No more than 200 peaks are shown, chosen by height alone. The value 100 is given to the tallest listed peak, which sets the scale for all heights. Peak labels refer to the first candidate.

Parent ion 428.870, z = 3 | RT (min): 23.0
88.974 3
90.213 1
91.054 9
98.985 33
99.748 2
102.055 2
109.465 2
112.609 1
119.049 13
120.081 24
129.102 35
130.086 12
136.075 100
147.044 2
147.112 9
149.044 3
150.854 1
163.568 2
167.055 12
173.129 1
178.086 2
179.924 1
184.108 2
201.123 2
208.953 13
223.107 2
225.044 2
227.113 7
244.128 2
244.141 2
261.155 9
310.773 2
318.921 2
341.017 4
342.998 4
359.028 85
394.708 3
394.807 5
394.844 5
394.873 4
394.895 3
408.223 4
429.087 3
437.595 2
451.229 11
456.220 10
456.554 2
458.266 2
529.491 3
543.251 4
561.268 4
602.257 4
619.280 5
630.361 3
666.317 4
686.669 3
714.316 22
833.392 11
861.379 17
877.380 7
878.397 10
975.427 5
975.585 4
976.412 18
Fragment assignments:
120.08	imm. F
129.10	y1-H2O
130.09	y1-NH3
136.08	imm. Y
147.11	y1
223.11	a2
244.13	y2-NH3
261.16	y2
408.22	y3
456.22	int. SRPD
561.27	y10++
602.26	b5-NH3
619.28	b5
666.32	y6
877.38	b8
878.40	y8
Best hit: YSRPDSGNFNK (firm)
Monoisotopic mass: 1283.5895 Da; Intensity explained: 41%; Cleavages seen: 6 of 10; Protein: B41 domain-containing protein (A0A3Q0KHF0); Organism: Schistosoma mansoni; Observed mass: 1283.588 Da; Order not shown by the fragments: S2-R3, P4-D5, S6-N8

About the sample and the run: The origin of the sample is Schistosoma mansoni. Recorded for this sample: material: esophageal fragment of adult worm; time: adult, 45 days after mouse infection. Protease: trypsin. The mass spectrometer used for acquisition was Q Exactive HF.